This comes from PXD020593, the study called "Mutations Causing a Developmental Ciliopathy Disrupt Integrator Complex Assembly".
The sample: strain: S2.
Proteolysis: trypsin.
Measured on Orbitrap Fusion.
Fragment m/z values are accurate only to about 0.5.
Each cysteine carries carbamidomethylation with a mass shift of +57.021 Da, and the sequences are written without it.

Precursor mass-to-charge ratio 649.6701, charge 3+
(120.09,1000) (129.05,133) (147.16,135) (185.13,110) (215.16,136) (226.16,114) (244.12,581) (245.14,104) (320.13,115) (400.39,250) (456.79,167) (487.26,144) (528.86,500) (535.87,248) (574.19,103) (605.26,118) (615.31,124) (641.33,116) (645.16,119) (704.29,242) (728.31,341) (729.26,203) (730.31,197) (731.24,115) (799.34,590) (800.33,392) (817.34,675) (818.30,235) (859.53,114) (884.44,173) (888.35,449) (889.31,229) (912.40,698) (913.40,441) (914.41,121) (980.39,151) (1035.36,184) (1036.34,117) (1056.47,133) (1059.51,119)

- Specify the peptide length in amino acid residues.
  Length: 17 residues.

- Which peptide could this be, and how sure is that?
  FRPIVDALFASDQQDPK 99%

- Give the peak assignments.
  F immonium at 120.09 | y1-H2O at 129.05 | y1 at 147.16 | y2-H2O at 226.16 | y2 at 244.12 | b7(2+) at 400.39 | b8(2+) at 456.79 | y4 at 487.26 | y5 at 615.31 | b6 at 728.31 | b6 M+1 at 729.26 | b7 at 799.34 | b7 M+1 at 800.33 | y7 at 817.34 | y7 M+1 at 818.30 | y8 at 888.35 | y8 M+1 at 889.31 | b8 at 912.40 | b8 M+1 at 913.40 | y9 at 1035.36 | y9 M+1 at 1036.34 | b9 at 1059.51

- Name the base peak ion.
  At m/z 120.09: F immonium, corresponding to the immonium ion of phenylalanine.

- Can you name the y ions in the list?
  y1, y2, y4, y5, y7, y8 and y9.

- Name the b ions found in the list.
  b6, b7, b8 and b9.

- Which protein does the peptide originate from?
  Protein diaphanous (dia, P48608, Drosophila melanogaster), residues 269 to 285; the same sequence is also encoded elsewhere (other genes: 1).